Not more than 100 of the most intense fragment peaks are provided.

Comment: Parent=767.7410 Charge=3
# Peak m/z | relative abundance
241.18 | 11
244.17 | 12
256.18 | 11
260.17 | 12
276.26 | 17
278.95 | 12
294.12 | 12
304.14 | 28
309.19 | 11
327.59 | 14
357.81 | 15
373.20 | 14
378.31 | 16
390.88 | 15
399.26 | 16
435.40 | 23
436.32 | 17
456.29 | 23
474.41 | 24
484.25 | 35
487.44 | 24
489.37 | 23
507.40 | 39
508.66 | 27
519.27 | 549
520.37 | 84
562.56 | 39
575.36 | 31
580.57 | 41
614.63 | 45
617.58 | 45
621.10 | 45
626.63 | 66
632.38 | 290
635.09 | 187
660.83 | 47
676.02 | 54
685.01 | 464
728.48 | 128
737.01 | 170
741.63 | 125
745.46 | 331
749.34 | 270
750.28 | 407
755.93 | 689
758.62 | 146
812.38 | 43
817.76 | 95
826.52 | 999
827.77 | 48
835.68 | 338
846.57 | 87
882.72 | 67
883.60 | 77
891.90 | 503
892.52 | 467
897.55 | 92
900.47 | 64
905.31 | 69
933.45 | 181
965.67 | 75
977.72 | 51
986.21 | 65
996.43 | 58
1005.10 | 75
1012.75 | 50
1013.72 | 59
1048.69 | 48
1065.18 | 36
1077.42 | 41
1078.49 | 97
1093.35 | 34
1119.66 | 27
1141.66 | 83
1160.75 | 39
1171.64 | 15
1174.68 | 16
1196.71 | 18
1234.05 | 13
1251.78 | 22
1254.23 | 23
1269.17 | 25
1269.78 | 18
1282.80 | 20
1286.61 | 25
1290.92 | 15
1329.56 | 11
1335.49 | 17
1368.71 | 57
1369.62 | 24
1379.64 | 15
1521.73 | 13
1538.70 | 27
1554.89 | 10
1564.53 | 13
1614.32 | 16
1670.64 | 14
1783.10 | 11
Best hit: EGPTSSNLNLQQVSTILPQFK 0.99
Modified residues: none
Elemental formula: C101H165N27O34
Calculated monoisotopic mass: 2300.2012 Da
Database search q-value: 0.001
Neutral mass: 2300.201 Da
Labelled peaks: {"519.27": "y4", "632.38": "y5", "745.46": "y6", "846.57": "y7", "933.45": "y8", "1160.75": "y10", "758.62": "y13 2+", "900.47": "b9", "507.40": "b10 2+", "1141.66": "b11", "635.09": "b12 2+", "1368.71": "b13", "685.01": "b13 2+", "835.68": "b16 2+", "891.90": "b17 2+", "1078.49": "b20 2+", "749.34": "y13-H2O 2+", "996.43": "b10-NH3", "676.02": "b13-H2O 2+", "1538.70": "b15-H2O", "826.52": "b16-H2O 2+", "728.48": "b14 2+ or y6-NH3", "520.37": "y4 iso1", "1369.62": "b13 iso1"}

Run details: organism=Arabidopsis thaliana. Digestion protease: trypsin. Acquisition instrument: LTQ Orbitrap Velos. Fragment tolerance: 0.5 m/z.